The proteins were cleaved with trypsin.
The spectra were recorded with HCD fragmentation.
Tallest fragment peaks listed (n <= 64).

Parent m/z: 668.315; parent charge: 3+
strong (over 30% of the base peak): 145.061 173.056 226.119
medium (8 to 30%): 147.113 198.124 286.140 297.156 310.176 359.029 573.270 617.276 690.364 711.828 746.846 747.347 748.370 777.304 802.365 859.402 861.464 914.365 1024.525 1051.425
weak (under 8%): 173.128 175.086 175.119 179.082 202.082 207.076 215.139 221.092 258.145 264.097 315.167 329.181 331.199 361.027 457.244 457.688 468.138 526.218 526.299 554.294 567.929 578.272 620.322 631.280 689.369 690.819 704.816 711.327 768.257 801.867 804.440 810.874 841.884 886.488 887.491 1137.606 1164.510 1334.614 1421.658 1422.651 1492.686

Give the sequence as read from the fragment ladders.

Given a precursor m/z of 668.315 and a charge of 3+, the neutral mass equals 2001.923 Da.

y series (read from the C-terminus; start 19.018, water plus a proton):
y1 147.113: +128.095 = K
y2 310.176: +163.063 = Y
y3 457.244: +147.068 = F
y4 617.276: +160.032 = C(+57.02)
y5 777.304: +160.028 = C(+57.02)
y6 914.365: +137.061 = H
y7 1051.425: +137.060 = H
y8 1164.510: +113.085 = L/I
y10 1334.614: +170.104 = a gap that fits A + V, or G + L/I (order open)
y11 1421.658: +87.044 = S
y12 1492.686: +71.028 = A
Beyond the last y ion, up to the whole peptide (MH+): 510.24 = a gap, not read here

The b ions, taken from the N-terminus, build up from a proton (1.007):
b 173.056: +172.049 = a gap that fits D + G (order open)
b 286.140: +113.084 = L/I

The complement of y 1492.686 lies 225.11 from b 286.140: a gap that fits P + Q (order open)

So far the sequence reads (172.049 Da)L(225.11 Da)AS(170.104 Da)LHHC(cam)C(cam)FYK, with masses in place of the unread parts. Leu and Ile weigh the same, so both are written L.

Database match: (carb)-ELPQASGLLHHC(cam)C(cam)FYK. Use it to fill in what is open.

172.049 = (carb)-E (calculated 172.048)
225.11 = PQ (calculated 225.111)
170.104 = GL (calculated 170.106)
Total: 2001.919 Da calculated, 2001.923 Da from the precursor.

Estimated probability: 0.99
Peak labels: {"145.06": "a1+", "147.11": "y1+", "173.06": "b1+", "198.12": "internal PQ-CO", "226.12": "internal PQ", "258.15": "a2+", "286.14": "b2+", "297.16": "internal PQA", "310.18": "y2+", "329.18": "internal ASGL", "457.24": "y3+", "457.69": "y6++", "468.14": "internal C(cam)C(cam)F", "526.22": "y7++", "554.29": "internal PQASGL", "573.27": "y14+++", "617.28": "y4+", "711.33": "y11++", "711.83": "y11++ 13C", "746.85": "y12++", "747.35": "y12++ 13C", "777.30": "y5+", "801.87": "y13-H2O++", "802.37": "y13-NH3++", "810.87": "y13++", "859.40": "y14++", "914.37": "y6+", "1051.43": "y7+", "1164.51": "y8+", "1334.61": "y10+", "1421.66": "y11+", "1422.65": "y11+ 13C", "1492.69": "y12+"}